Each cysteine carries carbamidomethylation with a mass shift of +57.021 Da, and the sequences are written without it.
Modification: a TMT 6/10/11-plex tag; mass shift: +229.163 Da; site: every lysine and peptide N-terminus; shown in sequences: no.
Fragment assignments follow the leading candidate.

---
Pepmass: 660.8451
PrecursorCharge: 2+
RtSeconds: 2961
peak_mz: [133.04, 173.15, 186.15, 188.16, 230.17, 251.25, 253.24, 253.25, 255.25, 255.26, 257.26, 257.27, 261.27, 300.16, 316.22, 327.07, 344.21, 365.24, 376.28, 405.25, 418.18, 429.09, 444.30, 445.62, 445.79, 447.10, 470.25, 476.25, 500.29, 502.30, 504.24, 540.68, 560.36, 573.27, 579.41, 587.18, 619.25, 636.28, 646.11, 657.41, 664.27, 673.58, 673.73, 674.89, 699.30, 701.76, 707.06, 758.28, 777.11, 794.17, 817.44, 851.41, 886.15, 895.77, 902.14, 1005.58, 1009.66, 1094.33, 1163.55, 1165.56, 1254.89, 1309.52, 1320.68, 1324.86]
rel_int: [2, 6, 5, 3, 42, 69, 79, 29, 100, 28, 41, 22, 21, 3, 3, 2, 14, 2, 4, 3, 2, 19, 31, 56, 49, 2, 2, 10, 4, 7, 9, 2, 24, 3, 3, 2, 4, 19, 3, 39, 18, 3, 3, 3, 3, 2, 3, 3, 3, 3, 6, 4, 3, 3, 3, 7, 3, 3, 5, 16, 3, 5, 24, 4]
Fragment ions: {"230.17": "cleaved tag", "657.41": "y4", "1320.68": "precursor", "560.36": "y3", "636.28": "a3", "664.27": "b3", "344.21": "b1", "476.25": "a2", "504.24": "b2", "817.44": "y5", "376.28": "y1", "316.22": "a1", "133.04": "imm(C(cam))"}
Likeliest peptide: NCCPPSK
Match confidence: 0.98
Close rivals: none
Modified residues: only the fixed ones
Molecular formula: C49[13C]8H95N13[15N]2O16S2
Calculated monoisotopic mass: 1319.6732 Da
Precursor error: +1.9 ppm
Share of listed intensity explained: 24%
Backbone bonds with an ion: 5 of 6
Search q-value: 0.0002
Protein match: Ceramide synthase 5 (A0A3Q2D2E6)
Residues: 360-366
Order taken from the database: P5-S6

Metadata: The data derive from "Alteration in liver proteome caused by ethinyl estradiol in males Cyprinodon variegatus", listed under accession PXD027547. The sample was sourced from Cyprinodon variegatus. Conditions of this sample: run type: fraction series; material: liver; sex: male; TMT mix: 5 ethinyl estradiol 100 ng/L pools and 5 solvent control (DMSO) pools; time: 7 days exposure. The peptides come from proteins digested with trypsin. The mass spectrometer was LTQ Orbitrap Elite.